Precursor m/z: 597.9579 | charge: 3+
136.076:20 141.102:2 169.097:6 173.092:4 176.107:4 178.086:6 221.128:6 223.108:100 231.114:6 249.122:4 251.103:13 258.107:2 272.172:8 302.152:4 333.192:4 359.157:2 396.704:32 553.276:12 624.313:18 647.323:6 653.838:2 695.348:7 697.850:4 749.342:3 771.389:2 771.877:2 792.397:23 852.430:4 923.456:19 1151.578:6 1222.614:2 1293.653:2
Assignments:
333.19	y2+ +WK
852.43	y6+
923.46	y7+ +A
1151.58	y9+ +DI
1222.61	y10+ +A
1293.65	y11+ +A
647.32	y11++
697.85	y12++ +T
771.39	y13++ +F
251.10	b2+ +SY
223.11	a2+
173.09	internal-TA
221.13	internal-FT-CO
231.11	internal-FT-H2O
249.12	internal-FT
258.11	internal-AAD
359.16	internal-TAAD
136.08	Y immonium
Suggested sequence: SYFTAADIAEFDKWK [near certain, 99%]
PTMs: none
Chemical formula: C85H118N18O25
Calculated mass: 1790.8516 Da
Precursor mass error: +0.2 ppm
Bond coverage: 8 of 14
From protein: Tail-specific protease prc (prc, Q88M55)
Location: 93-107
Species: Pseudomonas putida
Measured neutral mass: 1790.852 Da

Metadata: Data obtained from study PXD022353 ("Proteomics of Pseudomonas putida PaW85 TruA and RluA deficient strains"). The analysed material came from Pseudomonas putida KT2440. Sample conditions: strain: PaW85 (KT2440 isogenic); material: whole cells; genotype: truA deletion; medium: M9 glucose + casamino acids; time: mid-log phase. Digested with trypsin. Measurements were performed with LTQ Orbitrap XL as the instrument.